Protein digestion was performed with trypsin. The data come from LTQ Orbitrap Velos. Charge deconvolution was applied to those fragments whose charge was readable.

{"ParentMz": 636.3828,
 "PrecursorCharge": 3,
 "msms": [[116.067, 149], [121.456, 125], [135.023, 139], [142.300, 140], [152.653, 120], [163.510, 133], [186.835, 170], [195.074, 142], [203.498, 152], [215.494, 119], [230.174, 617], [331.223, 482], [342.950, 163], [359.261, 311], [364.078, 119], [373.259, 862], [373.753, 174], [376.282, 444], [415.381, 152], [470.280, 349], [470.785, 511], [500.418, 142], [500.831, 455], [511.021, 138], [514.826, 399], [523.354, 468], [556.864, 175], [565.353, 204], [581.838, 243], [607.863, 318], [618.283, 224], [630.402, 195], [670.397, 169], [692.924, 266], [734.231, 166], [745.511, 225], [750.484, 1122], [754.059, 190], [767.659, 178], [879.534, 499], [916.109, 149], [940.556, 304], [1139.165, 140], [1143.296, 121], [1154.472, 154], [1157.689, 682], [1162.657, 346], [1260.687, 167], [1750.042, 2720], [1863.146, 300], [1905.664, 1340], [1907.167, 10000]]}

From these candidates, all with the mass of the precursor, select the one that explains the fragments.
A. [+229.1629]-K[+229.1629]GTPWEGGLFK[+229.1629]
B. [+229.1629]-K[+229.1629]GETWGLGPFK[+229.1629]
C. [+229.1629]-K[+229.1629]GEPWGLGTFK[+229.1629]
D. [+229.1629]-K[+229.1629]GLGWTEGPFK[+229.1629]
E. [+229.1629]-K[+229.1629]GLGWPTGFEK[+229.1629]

[+229.1629]-K[+229.1629]GTPWEGGLFK[+229.1629], candidate A.

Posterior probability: 99%
Assigned peaks: 376.282 (y1 +K[+229.1629]), 523.354 (y2 +F), 750.484 (y5 +GGL), 879.534 (y6 +E), 1162.657 (y8 +PW), 581.838 (y8++), 745.511 (b3 +[+229.1629]-K[+229.1629]GT), 373.259 (b3++), 514.826 (b5++ +PW), 1157.689 (b6 +E), 607.863 (b7++ +G), 1907.167 (precursor), 230.174 (tag ion)